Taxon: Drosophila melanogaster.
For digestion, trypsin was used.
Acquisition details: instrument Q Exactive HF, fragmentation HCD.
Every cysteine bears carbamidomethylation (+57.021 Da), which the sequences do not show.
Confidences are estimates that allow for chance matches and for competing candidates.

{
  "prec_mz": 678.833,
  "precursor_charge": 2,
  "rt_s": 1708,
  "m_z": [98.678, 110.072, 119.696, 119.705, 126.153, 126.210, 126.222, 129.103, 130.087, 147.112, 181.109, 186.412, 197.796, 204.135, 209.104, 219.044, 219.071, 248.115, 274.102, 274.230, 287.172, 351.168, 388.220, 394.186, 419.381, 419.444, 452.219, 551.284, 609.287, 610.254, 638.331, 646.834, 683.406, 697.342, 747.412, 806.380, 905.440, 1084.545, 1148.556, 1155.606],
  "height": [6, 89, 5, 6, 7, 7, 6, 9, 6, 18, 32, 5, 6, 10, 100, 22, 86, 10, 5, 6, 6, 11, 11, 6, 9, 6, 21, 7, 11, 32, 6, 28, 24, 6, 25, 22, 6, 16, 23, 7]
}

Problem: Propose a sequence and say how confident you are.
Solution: HAGGATDPVVTM(+15.99)GK [almost certain]

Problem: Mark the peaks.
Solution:
110.072	imm(H)
129.103	y1-H2O
130.087	y1-NH3
147.112	y1
181.109	a2
204.135	y2
209.104	b2
248.115	b3-H2O
287.172	y3-CH4SO
351.168	y3
388.220	y4-CH4SO
394.186	b5
452.219	y4
551.284	y5
610.254	b7
646.834	prec-CH4SO^2
683.406	y7-CH4SO
747.412	y7
806.380	b9
905.440	b10
1148.556	y12
1155.606	y13-CH4SO

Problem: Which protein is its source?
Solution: hydroxyacylglutathione hydrolase (CG4365-RC, H1UUD4), residues 337 to 350; number of other genes with the same peptide: 1.

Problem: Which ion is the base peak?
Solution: The peak at m/z 209.104 is the ion b2, which here means the first 2 residues (HA), charge 1+.

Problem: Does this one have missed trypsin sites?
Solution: Missed cleavages: none.